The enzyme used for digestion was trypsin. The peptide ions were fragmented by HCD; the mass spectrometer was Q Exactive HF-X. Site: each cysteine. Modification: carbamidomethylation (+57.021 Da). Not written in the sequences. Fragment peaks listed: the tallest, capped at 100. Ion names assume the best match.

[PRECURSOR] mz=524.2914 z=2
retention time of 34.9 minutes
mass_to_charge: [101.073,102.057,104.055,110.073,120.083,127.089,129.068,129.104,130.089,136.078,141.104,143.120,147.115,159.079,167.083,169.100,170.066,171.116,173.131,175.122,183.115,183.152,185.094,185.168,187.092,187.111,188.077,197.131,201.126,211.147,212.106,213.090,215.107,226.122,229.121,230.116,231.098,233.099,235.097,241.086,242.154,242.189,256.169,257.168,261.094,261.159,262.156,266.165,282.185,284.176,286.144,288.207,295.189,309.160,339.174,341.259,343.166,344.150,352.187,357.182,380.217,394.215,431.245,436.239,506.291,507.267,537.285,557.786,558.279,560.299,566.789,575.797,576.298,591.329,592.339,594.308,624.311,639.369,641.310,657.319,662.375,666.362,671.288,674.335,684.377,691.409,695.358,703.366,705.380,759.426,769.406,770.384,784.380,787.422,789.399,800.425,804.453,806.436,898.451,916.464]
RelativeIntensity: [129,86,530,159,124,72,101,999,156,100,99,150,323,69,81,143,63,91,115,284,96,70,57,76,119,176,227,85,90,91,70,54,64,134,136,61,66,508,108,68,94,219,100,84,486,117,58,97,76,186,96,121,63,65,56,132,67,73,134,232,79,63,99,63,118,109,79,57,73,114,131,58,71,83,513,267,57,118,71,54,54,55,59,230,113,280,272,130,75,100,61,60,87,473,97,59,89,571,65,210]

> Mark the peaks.
a2+ 101.073
b2+ 129.068
y1-H2O+ 129.104
y1-NH3+ 130.089
y1+ 147.115
b3+ 242.154
b4-H2O+ 339.174
b4+ 357.182
y6+ 592.339
y7+ 691.409
y8+ 806.436

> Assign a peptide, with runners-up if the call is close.
AGIDVGSTTVK - good
Probable co-eluting peptide: MELNEFHK (2+), giving b2+ 261.094, y2+ 284.176, y3+ 431.245, y5+ 674.335, y6+ 787.422, y7+ 916.464